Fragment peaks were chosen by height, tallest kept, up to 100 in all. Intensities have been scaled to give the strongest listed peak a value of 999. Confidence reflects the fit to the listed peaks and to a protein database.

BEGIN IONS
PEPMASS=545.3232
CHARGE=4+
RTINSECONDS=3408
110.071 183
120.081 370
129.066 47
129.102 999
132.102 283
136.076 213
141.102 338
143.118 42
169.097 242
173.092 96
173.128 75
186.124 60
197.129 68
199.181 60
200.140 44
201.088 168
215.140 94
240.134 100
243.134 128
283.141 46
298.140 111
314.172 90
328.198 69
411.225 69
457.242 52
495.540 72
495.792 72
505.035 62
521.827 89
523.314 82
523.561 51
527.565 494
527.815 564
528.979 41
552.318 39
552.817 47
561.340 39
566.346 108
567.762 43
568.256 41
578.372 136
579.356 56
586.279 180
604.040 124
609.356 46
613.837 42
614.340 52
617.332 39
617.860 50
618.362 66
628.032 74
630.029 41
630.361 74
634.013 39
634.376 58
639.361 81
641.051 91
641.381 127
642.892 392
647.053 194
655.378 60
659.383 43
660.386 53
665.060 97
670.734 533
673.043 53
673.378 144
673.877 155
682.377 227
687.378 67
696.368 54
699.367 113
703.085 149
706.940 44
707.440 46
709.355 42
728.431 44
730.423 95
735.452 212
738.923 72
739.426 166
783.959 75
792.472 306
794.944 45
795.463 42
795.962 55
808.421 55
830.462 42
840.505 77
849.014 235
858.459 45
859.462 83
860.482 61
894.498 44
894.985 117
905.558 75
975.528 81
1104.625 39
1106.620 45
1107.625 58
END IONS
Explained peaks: 129.102 y1-H2O; 527.815 y19++++ 13C; 670.734 y18+++; 527.565 y19++++; 642.892 y11++; 141.102 a2; 792.472 y14++; 169.097 b2; 849.014 y15++; 735.452 y13++; 647.053 y17+++; 703.085 y19+++; 578.372 y10++; 604.040 y16+++; 298.140 internal-PAE; 566.346 y15+++; 240.134 b3; 314.172 internal-AEI; 521.827 y9++; 840.505 y15-NH3++; 783.959 y14-NH3++; 905.558 y16++; 411.225 internal-PAEI; 634.376 y11-NH3++; 707.440 y12++ 13C; 706.940 y12++; 894.498 b9; 200.140 y3-NH3++
Suggested sequence: APAEILNGKEISAQIRARLK [99%]
Chemical formula: C95H168N30O28 | Intensity explained: 50% | Backbone bonds with an ion: 11 of 19 | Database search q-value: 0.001 | Protein: C-1-tetrahydrofolate synthase, cytoplasmic (MTHFD1, P11586) | Residues: 2-21 | Protein's organism: Homo sapiens | Residues the ladder does not order: S12-K20

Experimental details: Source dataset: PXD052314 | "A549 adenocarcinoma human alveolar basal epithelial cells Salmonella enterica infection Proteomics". The study's record names Escherichia coli and Homo sapiens. Experimental condition: strain: A549; material: cells. Take into account that no protease digestion was applied to these peptides. Precursors were fragmented using HCD; instrument: Orbitrap Exploris 480.